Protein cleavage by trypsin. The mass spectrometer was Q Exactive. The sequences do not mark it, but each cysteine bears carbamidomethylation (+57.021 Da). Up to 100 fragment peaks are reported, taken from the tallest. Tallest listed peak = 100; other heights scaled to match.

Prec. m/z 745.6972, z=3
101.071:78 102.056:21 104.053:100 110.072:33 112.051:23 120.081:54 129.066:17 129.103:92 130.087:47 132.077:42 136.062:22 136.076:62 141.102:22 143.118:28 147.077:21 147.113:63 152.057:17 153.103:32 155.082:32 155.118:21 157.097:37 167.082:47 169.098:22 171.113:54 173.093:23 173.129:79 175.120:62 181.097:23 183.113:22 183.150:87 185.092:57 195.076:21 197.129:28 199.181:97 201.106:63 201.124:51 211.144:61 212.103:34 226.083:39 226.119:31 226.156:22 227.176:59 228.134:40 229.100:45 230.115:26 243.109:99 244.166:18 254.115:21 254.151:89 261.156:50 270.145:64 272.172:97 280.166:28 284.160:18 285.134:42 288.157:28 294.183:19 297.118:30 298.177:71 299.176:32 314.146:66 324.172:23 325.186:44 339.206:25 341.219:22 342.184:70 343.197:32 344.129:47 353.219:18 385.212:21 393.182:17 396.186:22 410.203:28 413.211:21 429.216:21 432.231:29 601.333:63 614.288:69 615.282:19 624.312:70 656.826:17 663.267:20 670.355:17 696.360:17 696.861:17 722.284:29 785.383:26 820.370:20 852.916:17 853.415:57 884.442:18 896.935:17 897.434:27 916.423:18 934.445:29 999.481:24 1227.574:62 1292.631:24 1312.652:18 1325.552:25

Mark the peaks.
Q immonium	101.071
M immonium	104.053
y1-H2O	129.103
y1-NH3	130.087
y1	147.113
a2	199.181
b2	227.176
y2	261.156
b3	341.219
y5	601.333
y11-H3PO4++	614.288
y6-H3PO4	670.355
y7-H3PO4	785.383
y8-H3PO4	884.442
y9-H3PO4	999.481
y11-H3PO4	1227.574
y11	1325.552

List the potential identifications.
- LLNQAVATVPMDVDS(ph)PKDNK	high, 99%

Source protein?
SET-4 (set-4, Q7RZ84), residues 732 to 751.

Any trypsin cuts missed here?
No cut occurred after K17, so the count is 1.

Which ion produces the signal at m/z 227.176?
The peak at m/z 227.176 is the ion b2, which here means the first 2 residues (LL), charge 1+.

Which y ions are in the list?
y1, y2, y5 and y11.